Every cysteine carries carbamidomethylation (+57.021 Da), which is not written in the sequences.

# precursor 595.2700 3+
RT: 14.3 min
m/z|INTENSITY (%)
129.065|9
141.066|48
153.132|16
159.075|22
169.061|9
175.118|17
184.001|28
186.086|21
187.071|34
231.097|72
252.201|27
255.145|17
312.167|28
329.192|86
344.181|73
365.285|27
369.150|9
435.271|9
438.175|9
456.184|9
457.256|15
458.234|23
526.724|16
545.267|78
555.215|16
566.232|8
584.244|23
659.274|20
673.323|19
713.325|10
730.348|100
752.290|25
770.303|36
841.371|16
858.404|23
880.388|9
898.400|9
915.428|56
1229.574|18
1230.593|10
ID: ADSSGHSQVGQGQSEGPR
Est. probability: 0.99
Mods: none
Elemental formula: C69H110N26O30
Calculated mass: 1782.7881 Da
Precursor mass error: +0.0 ppm
Share of listed intensity explained: 61%
Bond coverage: 11 of 17
Protein's organism: Homo sapiens
Residues whose order the peaks leave open: A1-D2, S3-H6, S7-Q8, G16-P17
Peak labels: 159.08 -> a2, 169.06 -> b2-18, 175.12 -> y1, 186.09 -> internal GQ, 187.07 -> b2, 255.15 -> y2-17, 312.17 -> y3-17, 329.19 -> y3, 369.15 -> internal SSGH, 458.23 -> y4, 545.27 -> y5, 555.22 -> b6, 673.32 -> y6, 713.33 -> y7-17, 730.35 -> y7, 752.29 -> b8-18, 770.30 -> b8, 841.37 -> y8-17, 858.40 -> y8, 898.40 -> y9-17, 915.43 -> y9, 1229.57 -> y12

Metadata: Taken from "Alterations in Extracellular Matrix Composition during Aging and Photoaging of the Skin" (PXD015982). Sample from Homo sapiens. Cryo-milled skin was extracted step-wise into a cellular fraction (NaCl/CHAPS), a soluble ECM fraction (chaotrope) and an insoluble ECM fraction (CNBr digest). Each fraction was digested by FASP with trypsin and analysed by nanoLC C18 120-min gradient on an LTQ Orbitrap Velos with top-20 CID. Protein digestion was performed with trypsin. The measurements were made on LTQ Orbitrap Velos.